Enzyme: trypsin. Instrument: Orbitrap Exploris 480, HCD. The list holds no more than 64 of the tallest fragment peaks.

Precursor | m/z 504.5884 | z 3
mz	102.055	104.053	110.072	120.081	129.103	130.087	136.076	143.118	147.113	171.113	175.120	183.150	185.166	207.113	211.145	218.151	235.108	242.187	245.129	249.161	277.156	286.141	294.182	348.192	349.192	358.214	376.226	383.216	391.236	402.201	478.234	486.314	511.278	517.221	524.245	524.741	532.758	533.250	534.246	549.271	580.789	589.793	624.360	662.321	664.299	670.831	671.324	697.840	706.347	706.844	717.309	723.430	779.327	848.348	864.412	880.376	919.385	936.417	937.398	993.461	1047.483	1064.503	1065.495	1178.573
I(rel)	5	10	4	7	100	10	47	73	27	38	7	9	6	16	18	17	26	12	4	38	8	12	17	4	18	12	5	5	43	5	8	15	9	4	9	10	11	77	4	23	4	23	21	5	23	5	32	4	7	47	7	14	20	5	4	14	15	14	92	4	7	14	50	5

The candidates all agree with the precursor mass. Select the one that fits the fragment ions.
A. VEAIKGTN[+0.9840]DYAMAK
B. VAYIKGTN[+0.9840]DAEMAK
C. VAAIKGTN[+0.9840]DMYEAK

B, sequence VAYIKGTN[+0.9840]DAEMAK.

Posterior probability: 99%
Identified fragments: 102.055 is E immonium; 104.053 is M immonium; 129.103 is y1-H2O; 130.087 is y1-NH3; 136.076 is Y immonium; 143.118 is a2; 147.113 is y1; 171.113 is b2; 207.113 is int. AY-CO; 218.151 is y2; 235.108 is int. AY; 242.187 is int. IK; 249.161 is int. YI-CO; 277.156 is int. YI; 348.192 is int. AYI; 349.192 is y3; 358.214 is b7-H2O^2; 402.201 is int. KGTN[+0.9840]; 478.234 is y4; 524.245 is y10-H2O^2; 524.741 is y10-NH3^2; 533.250 is y10^2; 549.271 is y5; 580.789 is y11-H2O^2; 589.793 is y11^2; 662.321 is y12-H2O^2; 664.299 is y6; 671.324 is y12^2; 697.840 is y13-H2O^2; 706.844 is y13^2; 779.327 is y7; 880.376 is y8; 919.385 is y9-H2O; 937.398 is y9; 1047.483 is y10-H2O; 1065.495 is y10; 1178.573 is y11